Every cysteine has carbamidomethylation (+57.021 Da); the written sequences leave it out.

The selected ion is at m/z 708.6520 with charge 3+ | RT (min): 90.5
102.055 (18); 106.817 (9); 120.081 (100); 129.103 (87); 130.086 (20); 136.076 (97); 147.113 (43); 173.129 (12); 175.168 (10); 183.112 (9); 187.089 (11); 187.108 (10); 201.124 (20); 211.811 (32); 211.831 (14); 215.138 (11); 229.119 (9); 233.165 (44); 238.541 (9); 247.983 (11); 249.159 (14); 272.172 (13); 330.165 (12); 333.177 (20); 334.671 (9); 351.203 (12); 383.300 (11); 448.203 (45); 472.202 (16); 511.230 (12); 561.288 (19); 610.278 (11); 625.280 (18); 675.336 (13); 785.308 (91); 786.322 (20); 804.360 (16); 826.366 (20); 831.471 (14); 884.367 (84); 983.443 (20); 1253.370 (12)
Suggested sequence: FGYELTDISDVVCNCGFK, probability 0.99
Mass error: +0.1 ppm; Explained intensity: 67%; Bond coverage: 9 of 17; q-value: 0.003; Protein: Aspartate--tRNA ligase (aspS, Q183H4); Protein's organism: Clostridioides difficile
Annotated peaks:
102.055: imm(E)
120.081: imm(F)
129.103: y1-H2O
130.086: y1-NH3
136.076: imm(Y)
147.113: y1
173.129: int IS-CO
183.112: int IS-H2O
187.089: b2-H2O
201.124: int IS
215.138: int LT
229.119: int DI
330.165: int LTD
351.203: y3
511.230: y4
610.278: b5
625.280: y5
785.308: y6
826.366: b7
884.367: y7
983.443: y8

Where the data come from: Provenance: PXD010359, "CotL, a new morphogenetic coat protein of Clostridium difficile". Source organism: Clostridioides difficile 630. Conditions of this sample: strain: 630; material: spores; extract: total spore proteins, urea 8 M. Protease: trypsin. Acquired on Q Exactive HF with HCD.